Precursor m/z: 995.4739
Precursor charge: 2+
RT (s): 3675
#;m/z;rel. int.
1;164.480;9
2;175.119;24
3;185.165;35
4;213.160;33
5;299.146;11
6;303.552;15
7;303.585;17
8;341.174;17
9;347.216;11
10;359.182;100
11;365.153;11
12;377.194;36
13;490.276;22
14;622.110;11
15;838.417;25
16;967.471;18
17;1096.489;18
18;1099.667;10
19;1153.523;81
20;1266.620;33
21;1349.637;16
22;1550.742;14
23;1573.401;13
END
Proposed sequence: VLYSNM(ox)LGEENAYLW(ox)R
Certainty: fairly confident, 90%
PTMs: oxidation on M6 and oxidation on W15; Chemical formula: C89H132N22O28S; Precursor mass error: +1.5 ppm; Intensity explained: 73%; Bond coverage: 9 of 15; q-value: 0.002; Order not shown by the fragments: V1-L2, Y3-M6, N11-Y13
Fragment ions: {"175.119": "y1", "377.194": "y2", "490.276": "y3", "838.417": "y6", "967.471": "y7", "1096.489": "y8", "1153.523": "y9", "1266.620": "y10", "213.160": "b2", "359.182": "y2-H2O", "185.165": "a2"}

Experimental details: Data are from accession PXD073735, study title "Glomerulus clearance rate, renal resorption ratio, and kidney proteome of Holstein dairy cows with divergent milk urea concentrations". The biological source of the sample is Bos taurus. Conditions of this sample: strain: German Holstein; material: kidney cortex and medulla; medium: total mixed ration, 15% crude protein. Peptides were produced with trypsin as the protease. What were the spectra measured on? Q Exactive HF.